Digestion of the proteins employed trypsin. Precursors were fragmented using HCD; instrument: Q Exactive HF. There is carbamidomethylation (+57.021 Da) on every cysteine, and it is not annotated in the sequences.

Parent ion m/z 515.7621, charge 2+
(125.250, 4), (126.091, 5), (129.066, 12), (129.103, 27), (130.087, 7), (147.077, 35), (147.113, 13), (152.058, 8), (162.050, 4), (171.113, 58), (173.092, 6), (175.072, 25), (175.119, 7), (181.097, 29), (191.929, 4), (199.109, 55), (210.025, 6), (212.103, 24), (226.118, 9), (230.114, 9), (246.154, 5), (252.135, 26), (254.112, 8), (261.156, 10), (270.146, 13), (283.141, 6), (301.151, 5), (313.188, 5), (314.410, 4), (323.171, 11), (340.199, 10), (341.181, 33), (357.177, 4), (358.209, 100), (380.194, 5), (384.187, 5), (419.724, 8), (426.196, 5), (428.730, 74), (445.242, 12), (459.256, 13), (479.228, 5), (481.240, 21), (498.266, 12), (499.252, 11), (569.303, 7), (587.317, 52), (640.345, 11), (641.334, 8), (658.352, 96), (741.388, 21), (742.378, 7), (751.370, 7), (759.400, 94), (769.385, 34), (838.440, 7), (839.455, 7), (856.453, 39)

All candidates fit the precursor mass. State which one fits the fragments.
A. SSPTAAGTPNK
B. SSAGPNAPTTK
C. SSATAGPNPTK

Candidate A: SSPTAAGTPNK. Per candidate, the matched b and y ions number 10 for A, 4 for B and 5 for C.

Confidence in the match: 99%
Fragment ions: AG internal at 129.07; y1-H2O at 129.10; y1-NH3 at 130.09; a2 at 147.08; y1 at 147.11; PT-CO internal at 171.11; TA internal at 173.09; b2 at 175.07; PT-H2O internal at 181.10; PT internal at 199.11; PN internal at 212.10; AGT internal at 230.11; PTA-H2O internal at 252.14; b3-H2O at 254.11; y2 at 261.16; PTA internal at 270.15; TAAG internal at 301.15; y3-H2O at 340.20; y3-NH3 at 341.18; SPTA internal at 357.18; y3 at 358.21; y9-H2O 2+ at 419.72; b5-H2O at 426.20; y9 2+ at 428.73; y4 at 459.26; y5-H2O at 498.27; y5-NH3 at 499.25; y6-H2O at 569.30; y6 at 587.32; y7-H2O at 640.35; y7 at 658.35; y8-H2O at 741.39; y8-NH3 at 742.38; y8 at 759.40; y9-H2O at 838.44; y9 at 856.45